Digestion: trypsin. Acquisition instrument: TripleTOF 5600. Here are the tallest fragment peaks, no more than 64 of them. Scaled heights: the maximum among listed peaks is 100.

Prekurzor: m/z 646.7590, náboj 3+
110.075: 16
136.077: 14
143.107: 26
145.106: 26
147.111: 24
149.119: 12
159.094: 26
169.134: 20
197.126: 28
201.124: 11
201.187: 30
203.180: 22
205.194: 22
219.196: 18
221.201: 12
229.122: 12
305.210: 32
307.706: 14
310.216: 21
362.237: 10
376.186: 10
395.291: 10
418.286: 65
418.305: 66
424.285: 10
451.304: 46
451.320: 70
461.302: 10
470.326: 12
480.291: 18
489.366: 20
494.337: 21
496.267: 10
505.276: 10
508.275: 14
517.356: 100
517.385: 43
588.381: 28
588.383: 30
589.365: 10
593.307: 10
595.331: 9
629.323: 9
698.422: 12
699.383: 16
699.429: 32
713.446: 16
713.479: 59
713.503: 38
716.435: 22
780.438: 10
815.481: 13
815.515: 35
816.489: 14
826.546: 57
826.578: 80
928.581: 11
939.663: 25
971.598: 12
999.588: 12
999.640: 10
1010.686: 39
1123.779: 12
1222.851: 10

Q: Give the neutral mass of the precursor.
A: Subtract 1.00728 from the m/z and multiply the result by 3: 1937.255 Da.

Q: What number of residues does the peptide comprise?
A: It contains 12 residues.

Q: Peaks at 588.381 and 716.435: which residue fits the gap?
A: A gap of 128.054 fits glutamine (Q), residue mass 128.059.

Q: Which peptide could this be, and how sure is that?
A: [+304.2054]-LVPVLLAIVQHK[+304.2054]
Est. probability: 99%

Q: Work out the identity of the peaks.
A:
- y(1) +K[+304.2054], 451.320
- y(2) +H, 588.381
- y(3) +Q, 716.435
- y(4) +V, 815.515
- y(5) +I, 928.581
- y(6) +A, 999.640
- b(1) +[+304.2054]-L, 418.305
- b(2) +V, 517.356
- b(4) +PV, 713.479
- b(5) +L, 826.578
- b(6) +L, 939.663
- b(7) +A, 1010.686
- b(8) +I, 1123.779
- b(9) +V, 1222.851
- a(2), 489.366
- PVL internal, 310.216
- PVLLA internal, 494.337

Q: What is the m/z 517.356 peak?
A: The peak at m/z 517.356 belongs to b(2), i.e. the first 2 residues (LV), charge 1+.

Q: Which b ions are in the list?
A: b1, b2, b4, b5, b6, b7, b8 and b9.

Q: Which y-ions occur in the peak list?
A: y1, y2, y3, y4, y5 and y6.